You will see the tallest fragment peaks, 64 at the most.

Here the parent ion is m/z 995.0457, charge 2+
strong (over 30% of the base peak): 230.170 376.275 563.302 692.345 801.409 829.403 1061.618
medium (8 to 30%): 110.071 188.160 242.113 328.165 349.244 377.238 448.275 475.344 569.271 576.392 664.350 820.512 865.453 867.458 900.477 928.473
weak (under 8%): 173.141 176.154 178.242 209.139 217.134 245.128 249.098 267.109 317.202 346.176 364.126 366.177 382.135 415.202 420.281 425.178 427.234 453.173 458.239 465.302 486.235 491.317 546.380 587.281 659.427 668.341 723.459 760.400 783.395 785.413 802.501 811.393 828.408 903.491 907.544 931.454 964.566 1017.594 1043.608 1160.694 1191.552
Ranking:
1) (tmt)-FADEHVPGSPFTVK(tmt) - confident
PTMs: a TMT 6/10/11-plex tag on the N-terminus and a TMT 6/10/11-plex tag on K14; Monoisotopic mass: 1988.0773 Da; Protein match: Filamin-B (FLNB, O75369); Species: Homo sapiens; Precursor neutral mass: 1988.077 Da; Residues whose order the peaks leave open: none
Peaks accounted for:
110.071 immonium H
217.134 internal-PF-CO
230.170 cleaved tag
242.113 internal-PGS
245.128 internal-PF
249.098 internal-EH-H2O
267.109 internal-EH
328.165 internal-PFT-H2O
346.176 internal-PFT
349.244 a1
364.126 internal-DEH-H2O
366.177 internal-EHV
376.275 y1
377.238 b1
382.135 internal-DEH
420.281 a2
448.275 b2
453.173 internal-ADEH
475.344 y2
486.235 internal-PGSPF
563.302 b3
576.392 y3
587.281 internal-PGSPFT
664.350 a4
692.345 b4
723.459 y4
801.409 a5
802.501 y5-H2O
811.393 b5-H2O
820.512 y5
829.403 b5
900.477 a6
907.544 y6
928.473 b6
964.566 y7
1043.608 y8-H2O
1061.618 y8
1160.694 y9

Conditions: The sample is from Homo sapiens. Secretomes dried, processed by SP3, digested with trypsin/LysC, TMT-labelled, pooled, high-pH reversed-phase fractionated into 8 fractions; nanoLC C18 50 cm, DDA on Q Exactive Plus or Orbitrap Fusion Lumos. The sample: material: secretome (cell culture supernatant). Proteolysis was carried out with trypsin.